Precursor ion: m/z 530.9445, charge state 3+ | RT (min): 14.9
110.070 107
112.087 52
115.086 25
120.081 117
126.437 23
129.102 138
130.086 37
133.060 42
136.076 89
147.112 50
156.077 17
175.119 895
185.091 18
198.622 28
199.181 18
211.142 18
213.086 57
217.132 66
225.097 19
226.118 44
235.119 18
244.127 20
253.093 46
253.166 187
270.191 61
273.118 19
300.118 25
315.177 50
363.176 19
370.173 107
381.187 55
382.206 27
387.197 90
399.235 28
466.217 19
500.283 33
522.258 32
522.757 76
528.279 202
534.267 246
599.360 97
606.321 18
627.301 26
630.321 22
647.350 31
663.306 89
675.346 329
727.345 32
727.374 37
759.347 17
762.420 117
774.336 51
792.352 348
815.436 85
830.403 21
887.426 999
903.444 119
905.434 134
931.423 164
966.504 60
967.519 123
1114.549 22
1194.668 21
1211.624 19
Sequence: KDHPFGFYARPQK
Conf.: 90%
Other contenders: none found
PTMs: none; Elemental formula: C75H107N21O18; Explained intensity: 16%; Bond coverage: 6 of 12; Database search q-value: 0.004; Protein: SUMO-conjugating enzyme UBC9 (SMACR_05584, A0A8S8ZFI8); Position in protein: 17-29; Organism: Sordaria macrospora
Assignments: 110.070: immonium H, 112.087: immonium R-NH3, 120.081: immonium F, 129.102: y1-H2O, 130.086: y1-NH3, 136.076: immonium Y, 147.112: y1, 226.118: b2-H2O, 244.127: b2, 363.176: b3-H2O, 381.187: b3, 599.360: y5, 762.420: y6, 966.504: y8

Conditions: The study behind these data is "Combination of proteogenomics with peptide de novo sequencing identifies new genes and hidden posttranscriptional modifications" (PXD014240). The sample analysed here came from Sordaria macrospora. Proteolysis was carried out with trypsin.